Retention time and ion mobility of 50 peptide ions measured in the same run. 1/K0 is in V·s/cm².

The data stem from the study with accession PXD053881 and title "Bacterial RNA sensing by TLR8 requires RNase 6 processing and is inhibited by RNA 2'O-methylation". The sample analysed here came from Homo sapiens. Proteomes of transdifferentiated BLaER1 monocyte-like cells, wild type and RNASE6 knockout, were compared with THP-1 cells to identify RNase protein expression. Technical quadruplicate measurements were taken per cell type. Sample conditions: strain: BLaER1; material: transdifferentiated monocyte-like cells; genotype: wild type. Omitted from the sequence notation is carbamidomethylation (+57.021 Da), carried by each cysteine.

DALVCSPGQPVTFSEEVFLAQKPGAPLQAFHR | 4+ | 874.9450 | 83.9 min | 1.078
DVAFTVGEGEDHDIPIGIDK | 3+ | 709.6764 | 70.4 min | 0.879
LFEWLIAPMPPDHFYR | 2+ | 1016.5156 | 87.7 min | 1.195
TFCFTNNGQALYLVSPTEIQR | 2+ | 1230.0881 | 83.8 min | 1.307
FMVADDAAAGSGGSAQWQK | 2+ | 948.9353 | 47.6 min | 1.116
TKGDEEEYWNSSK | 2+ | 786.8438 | 15.1 min | 0.993
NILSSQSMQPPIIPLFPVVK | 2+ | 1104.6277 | 90.3 min | 1.224
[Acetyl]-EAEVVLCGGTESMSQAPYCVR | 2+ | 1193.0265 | 70.5 min | 1.231
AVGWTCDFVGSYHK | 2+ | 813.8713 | 53.4 min | 1.039
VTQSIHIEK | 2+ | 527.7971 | 10.8 min | 0.901
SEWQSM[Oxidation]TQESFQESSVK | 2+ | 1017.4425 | 40.0 min | 1.126
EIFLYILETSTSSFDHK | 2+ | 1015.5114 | 88.5 min | 1.255
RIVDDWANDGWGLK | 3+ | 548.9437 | 64.9 min | 0.778
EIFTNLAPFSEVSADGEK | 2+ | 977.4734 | 78.8 min | 1.131
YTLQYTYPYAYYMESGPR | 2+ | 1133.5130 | 77.5 min | 1.241
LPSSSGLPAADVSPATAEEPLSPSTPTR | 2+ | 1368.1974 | 66.6 min | 1.371
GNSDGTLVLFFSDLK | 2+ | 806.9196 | 88.0 min | 1.070
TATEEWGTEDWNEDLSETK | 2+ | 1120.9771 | 65.5 min | 1.187
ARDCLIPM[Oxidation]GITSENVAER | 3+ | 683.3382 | 49.8 min | 0.861
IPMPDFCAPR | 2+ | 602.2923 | 60.7 min | 0.886
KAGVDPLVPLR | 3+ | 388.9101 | 36.8 min | 0.749
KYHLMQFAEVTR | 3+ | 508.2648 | 39.6 min | 0.774
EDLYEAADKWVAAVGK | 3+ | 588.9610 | 79.4 min | 0.783
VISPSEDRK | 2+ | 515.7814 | 6.0 min | 0.852
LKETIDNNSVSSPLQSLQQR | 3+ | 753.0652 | 53.0 min | 0.912
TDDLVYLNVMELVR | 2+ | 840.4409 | 89.9 min | 1.076
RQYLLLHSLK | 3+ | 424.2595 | 30.4 min | 0.752
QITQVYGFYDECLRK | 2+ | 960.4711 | 57.3 min | 1.145
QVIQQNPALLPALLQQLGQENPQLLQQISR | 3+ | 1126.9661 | 94.0 min | 1.103
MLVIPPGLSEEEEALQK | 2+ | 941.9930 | 78.5 min | 1.126
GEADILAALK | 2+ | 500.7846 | 65.3 min | 0.824
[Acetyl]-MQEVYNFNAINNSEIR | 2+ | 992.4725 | 74.2 min | 1.097
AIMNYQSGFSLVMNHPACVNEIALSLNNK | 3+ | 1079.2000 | 84.8 min | 1.081
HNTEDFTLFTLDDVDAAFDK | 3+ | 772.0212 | 86.3 min | 0.894
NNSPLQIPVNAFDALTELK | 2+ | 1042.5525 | 91.6 min | 1.206
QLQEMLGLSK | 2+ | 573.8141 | 52.4 min | 0.904
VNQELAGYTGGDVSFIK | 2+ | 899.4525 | 65.6 min | 1.086
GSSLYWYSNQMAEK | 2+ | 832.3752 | 54.9 min | 1.051
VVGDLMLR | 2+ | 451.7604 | 43.7 min | 0.800
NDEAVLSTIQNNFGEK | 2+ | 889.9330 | 68.5 min | 1.076
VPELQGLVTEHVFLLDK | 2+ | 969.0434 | 83.0 min | 1.230
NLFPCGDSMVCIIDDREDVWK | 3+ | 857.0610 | 84.2 min | 0.985
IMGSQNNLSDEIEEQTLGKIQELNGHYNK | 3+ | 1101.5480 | 57.7 min | 1.033
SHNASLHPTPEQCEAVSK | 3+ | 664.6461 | 9.8 min | 0.834
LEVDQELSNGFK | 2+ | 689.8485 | 54.9 min | 0.971
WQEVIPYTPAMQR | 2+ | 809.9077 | 66.4 min | 1.040
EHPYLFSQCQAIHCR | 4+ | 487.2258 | 33.0 min | 0.782
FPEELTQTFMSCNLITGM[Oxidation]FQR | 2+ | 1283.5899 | 87.8 min | 1.299
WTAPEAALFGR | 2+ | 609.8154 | 68.5 min | 0.902
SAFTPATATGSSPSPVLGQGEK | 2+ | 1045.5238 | 49.0 min | 1.144